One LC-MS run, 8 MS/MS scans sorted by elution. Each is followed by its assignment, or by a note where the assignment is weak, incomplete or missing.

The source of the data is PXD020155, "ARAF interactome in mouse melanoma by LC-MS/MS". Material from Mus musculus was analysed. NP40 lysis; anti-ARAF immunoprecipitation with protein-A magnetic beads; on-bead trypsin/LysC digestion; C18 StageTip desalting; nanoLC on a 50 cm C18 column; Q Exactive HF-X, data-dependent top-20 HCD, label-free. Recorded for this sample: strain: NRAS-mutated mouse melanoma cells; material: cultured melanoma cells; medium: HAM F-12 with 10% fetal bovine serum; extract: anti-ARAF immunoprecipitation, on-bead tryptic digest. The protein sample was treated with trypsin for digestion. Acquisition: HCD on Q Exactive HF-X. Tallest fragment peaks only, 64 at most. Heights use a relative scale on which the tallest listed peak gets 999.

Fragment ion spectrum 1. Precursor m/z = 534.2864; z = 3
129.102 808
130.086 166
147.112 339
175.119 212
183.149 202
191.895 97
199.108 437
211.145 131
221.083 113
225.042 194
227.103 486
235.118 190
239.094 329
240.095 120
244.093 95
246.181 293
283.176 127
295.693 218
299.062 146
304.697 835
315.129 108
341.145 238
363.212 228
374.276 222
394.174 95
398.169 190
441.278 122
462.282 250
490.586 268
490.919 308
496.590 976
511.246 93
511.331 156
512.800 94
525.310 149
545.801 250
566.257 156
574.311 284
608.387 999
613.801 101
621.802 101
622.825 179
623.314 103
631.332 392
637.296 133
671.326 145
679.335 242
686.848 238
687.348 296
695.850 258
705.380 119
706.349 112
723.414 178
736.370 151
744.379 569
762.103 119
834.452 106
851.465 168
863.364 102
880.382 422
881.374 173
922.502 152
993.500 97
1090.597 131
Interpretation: IPENGPAAQDPHKVK (0.99)
Mass error: +0.3 ppm
Bond coverage: 13 of 14
Neutral mass: 1599.837 Da
Peak labels:
147.11,y1
246.18,y2
374.28,y3
511.33,y4
608.39,y5
304.70,y5²⁺
723.41,y6
851.47,y7
922.50,y8
1090.60,y10
545.80,y10²⁺
574.31,y11²⁺
631.33,y12²⁺
695.85,y13²⁺
744.38,y14²⁺
496.59,y14³⁺
211.15,b2
511.25,b5
679.34,b7
129.10,y1-H2O
130.09,y1-NH3
834.45,y7-NH3
622.83,y12-NH3²⁺
686.85,y13-H2O²⁺
687.35,y13-NH3²⁺
183.15,a2
199.11,int. PE-CO
227.10,int. PE
235.12,int. PH
244.09,int. EN
315.13,int. AQD
341.15,int. PEN
363.21,int. PHK
462.28,int. PHKV
566.26,int. PENGPA

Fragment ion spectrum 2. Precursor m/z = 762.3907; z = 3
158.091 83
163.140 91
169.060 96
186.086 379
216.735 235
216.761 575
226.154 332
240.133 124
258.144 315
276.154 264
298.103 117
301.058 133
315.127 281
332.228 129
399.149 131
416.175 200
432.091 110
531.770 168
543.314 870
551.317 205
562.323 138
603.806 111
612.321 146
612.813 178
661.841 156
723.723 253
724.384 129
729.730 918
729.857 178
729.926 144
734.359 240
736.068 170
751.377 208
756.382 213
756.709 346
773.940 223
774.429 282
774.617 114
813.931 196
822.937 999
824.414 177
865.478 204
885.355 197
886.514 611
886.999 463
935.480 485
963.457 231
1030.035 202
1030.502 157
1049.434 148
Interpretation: ANETPKPVEKEVPRS[+79.9663]PGIEK (0.75) or something unlisted (0.25)
Neutral mass: 2284.150 Da
Peak labels:
276.15,y2
543.31,y5
963.46,y8
531.77,y9²⁺
822.94,y14²⁺
935.48,y16²⁺
186.09,b2
315.13,b3
416.18,b4
612.32,b11²⁺
661.84,b12²⁺
258.14,y2-H2O
865.48,y8-H3PO4
773.94,y14-H3PO4²⁺
813.93,y14-H2O²⁺
886.51,y16-H3PO4²⁺
169.06,b2-NH3
298.10,b3-NH3
399.15,b4-NH3
603.81,b11-NH3²⁺
158.09,a2
729.73,precursor-H3PO4³⁺
756.38,precursor-H2O³⁺
756.71,precursor-NH3³⁺
226.15,int. PK
551.32,int. PKPVE

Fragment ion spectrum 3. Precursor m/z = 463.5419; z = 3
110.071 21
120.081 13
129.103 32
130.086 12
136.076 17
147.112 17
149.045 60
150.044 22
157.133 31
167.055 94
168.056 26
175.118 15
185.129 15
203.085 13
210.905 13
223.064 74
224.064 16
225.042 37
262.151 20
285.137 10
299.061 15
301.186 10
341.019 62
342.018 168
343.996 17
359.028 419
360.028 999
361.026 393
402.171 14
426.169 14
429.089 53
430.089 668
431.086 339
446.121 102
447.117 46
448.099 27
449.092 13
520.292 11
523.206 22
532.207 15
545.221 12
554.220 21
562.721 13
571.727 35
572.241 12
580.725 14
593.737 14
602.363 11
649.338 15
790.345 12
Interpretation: IAPPDGTAGPPDSR with a calcium ion in place of two protons (+37.947 Da); the site is not settled (0.40) or something unlisted (0.60)
Neutral mass: 1387.604 Da
Peak labels:
175.12,y1
262.15,y2
554.22,y11²⁺
402.17,y12³⁺
185.13,b2
532.21,b5
545.22,y11-H2O²⁺
593.74,y12-H2O²⁺
157.13,a2

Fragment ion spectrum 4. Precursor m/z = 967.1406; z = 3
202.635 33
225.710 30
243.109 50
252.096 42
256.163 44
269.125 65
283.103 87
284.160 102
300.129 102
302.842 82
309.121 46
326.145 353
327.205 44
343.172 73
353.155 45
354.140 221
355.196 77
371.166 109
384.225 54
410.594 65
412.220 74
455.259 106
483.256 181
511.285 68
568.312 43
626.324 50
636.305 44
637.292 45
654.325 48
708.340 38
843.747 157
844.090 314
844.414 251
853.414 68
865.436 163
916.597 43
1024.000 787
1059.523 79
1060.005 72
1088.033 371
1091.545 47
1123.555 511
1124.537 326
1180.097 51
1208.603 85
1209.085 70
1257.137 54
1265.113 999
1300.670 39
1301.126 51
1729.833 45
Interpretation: GANGAP[+15.9949]GIAGAP[+15.9949]GFP[+15.9949]GARGPSGPQGPSGPP[+15.9949]GPK (0.35) or something unlisted (0.65)
Neutral mass: 2898.400 Da
Peak labels:
511.29,y5
568.31,y6
1091.55,y12
1729.83,y19
865.44,y19²⁺
1024.00,y22²⁺
1059.52,y23²⁺
1088.03,y24²⁺
1123.56,y25²⁺
1180.10,y26²⁺
1208.60,y27²⁺
1265.11,y28²⁺
1300.67,y29²⁺
243.11,b3
300.13,b4
371.17,b5
654.33,b8
853.41,b11
284.16,y3-NH3
283.10,b4-NH3
353.16,b5-H2O
354.14,b5-NH3
636.31,b8-H2O
637.29,b8-NH3
708.34,b9-NH3
343.17,a5
626.32,a8
355.20,int. AP[+15.9949]GI
412.22,int. P[+15.9949]GIAG
483.26,int. P[+15.9949]GIAGA

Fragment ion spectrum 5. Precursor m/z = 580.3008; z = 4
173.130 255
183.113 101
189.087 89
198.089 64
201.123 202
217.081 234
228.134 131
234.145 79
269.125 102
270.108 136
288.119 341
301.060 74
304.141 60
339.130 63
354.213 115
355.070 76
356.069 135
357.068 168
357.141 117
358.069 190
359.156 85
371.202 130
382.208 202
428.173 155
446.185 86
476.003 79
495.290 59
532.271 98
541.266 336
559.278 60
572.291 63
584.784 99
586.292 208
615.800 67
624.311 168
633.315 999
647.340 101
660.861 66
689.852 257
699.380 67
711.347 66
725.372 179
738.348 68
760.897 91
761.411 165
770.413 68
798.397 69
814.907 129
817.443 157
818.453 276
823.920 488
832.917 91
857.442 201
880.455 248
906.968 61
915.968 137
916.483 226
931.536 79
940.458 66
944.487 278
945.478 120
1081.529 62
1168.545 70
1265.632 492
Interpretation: LSASEALGS[-18.0106]AALPSHSSAISQHSK (0.85) or something unlisted (0.15)
Mass error: +3.4 ppm
Bond coverage: 17 of 23
Neutral mass: 2317.174 Da
Peak labels:
234.15,y2
371.20,y3
586.29,y5
699.38,y6
770.41,y7
857.44,y8
944.49,y9
1081.53,y10
541.27,y10²⁺
584.78,y11²⁺
1265.63,y12
633.32,y12²⁺
689.85,y13²⁺
725.37,y14²⁺
760.90,y15²⁺
823.92,y17²⁺
880.46,y18²⁺
915.97,y19²⁺
201.12,b2
559.28,b6
798.40,b9
940.46,b11
532.27,y10-H2O²⁺
624.31,y12-H2O²⁺
814.91,y17-H2O²⁺
906.97,y19-H2O²⁺
183.11,b2-H2O
173.13,a2
189.09,int. SE-CO
198.09,int. GS[-18.0106]A
217.08,int. SE
269.13,int. GS[-18.0106]AA
270.11,int. ASE-H2O
288.12,int. ASE
359.16,int. ASEA

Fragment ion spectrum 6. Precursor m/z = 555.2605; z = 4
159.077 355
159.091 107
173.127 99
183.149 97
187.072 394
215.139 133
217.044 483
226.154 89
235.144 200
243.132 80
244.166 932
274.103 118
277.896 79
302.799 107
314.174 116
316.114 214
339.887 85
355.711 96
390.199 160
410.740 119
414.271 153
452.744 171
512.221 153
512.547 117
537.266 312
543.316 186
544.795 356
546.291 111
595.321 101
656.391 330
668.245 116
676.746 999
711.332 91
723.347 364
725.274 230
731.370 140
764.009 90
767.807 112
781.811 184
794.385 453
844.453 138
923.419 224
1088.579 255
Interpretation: SGEAKEGEEAGPGDPLLEAVPK and a calcium ion in place of two protons (+37.947 Da), position not fixed by the fragments (0.40) or something unlisted (0.60)
Neutral mass: 2217.013 Da
Peak labels:
244.17,y2
414.27,y4
543.32,y5
656.39,y6
274.10,b3
676.75,b14²⁺
725.27,b15²⁺
781.81,b16²⁺
226.15,y2-H2O
668.25,b14-NH3²⁺
316.11,int. GEE

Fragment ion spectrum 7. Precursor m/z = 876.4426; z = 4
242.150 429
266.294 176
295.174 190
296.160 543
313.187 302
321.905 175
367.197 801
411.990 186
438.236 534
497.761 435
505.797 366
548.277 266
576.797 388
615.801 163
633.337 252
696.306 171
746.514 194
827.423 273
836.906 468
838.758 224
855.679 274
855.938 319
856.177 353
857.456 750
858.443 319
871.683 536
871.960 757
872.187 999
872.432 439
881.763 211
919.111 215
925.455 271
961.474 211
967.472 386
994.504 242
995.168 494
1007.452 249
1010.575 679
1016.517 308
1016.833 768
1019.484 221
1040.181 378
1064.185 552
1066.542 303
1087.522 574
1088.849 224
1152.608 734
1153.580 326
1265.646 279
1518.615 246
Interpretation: QLAAAFQEEFTVREDLM[+15.9949]GLAIGTHGANIQQAR as its M+1 isotope (0.70) or QLAAAFQ[+0.9840]EEFTVREDLM[+15.9949]GLAIGTHGANIQQAR (0.15) or something unlisted (0.15)
Deamidation and a 13C precursor both add about 1 Da.
Neutral mass: 3501.741 Da (M+1 peak)
Peak labels, assuming the first:
857.46,y8
994.50,y9
497.76,y9²⁺
548.28,y10²⁺
1152.61,y11
576.80,y11²⁺
1265.65,y12
633.34,y12²⁺
827.42,y16²⁺
838.76,y23³⁺
967.47,y26³⁺
1016.52,y27³⁺
1040.18,y28³⁺
1087.52,y30³⁺
242.15,b2
313.19,b3
295.17,b3-H2O
296.16,b3-NH3
367.20,b4-NH3
438.24,b5-NH3
871.68,precursor-H2O⁴⁺

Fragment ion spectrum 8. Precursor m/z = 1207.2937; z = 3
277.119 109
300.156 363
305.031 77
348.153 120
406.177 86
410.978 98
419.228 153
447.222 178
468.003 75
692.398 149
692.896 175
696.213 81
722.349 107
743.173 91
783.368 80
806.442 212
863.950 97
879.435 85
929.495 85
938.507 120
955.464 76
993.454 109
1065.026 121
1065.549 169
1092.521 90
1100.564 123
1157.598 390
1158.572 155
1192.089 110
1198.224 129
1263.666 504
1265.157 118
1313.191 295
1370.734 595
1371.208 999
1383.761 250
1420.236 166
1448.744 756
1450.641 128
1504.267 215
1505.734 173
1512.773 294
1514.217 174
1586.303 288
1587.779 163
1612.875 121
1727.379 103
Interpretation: VAEFFQGVDVIVNASSVEDIDAGAIGQRLSNGLAR as its M+2 isotope (0.90)
Bond coverage: 14 of 34
Neutral mass: 3618.859 Da (M+2 peak)
Peak labels:
1383.76,y14
692.40,y14²⁺
806.44,y16²⁺
863.95,y17²⁺
1065.03,y21²⁺
1100.56,y22²⁺
1157.60,y23²⁺
1263.67,y25²⁺
1313.19,y26²⁺
1370.73,y27²⁺
1420.24,y28²⁺
1448.74,y29²⁺
1512.77,y30²⁺
1586.30,y31²⁺
300.16,b3
447.22,b4
722.35,b6
993.45,b9
1092.52,b10
1504.27,y30-NH3²⁺
419.23,a4
277.12,int. EF
348.15,int. AEF
692.90,y14²⁺+i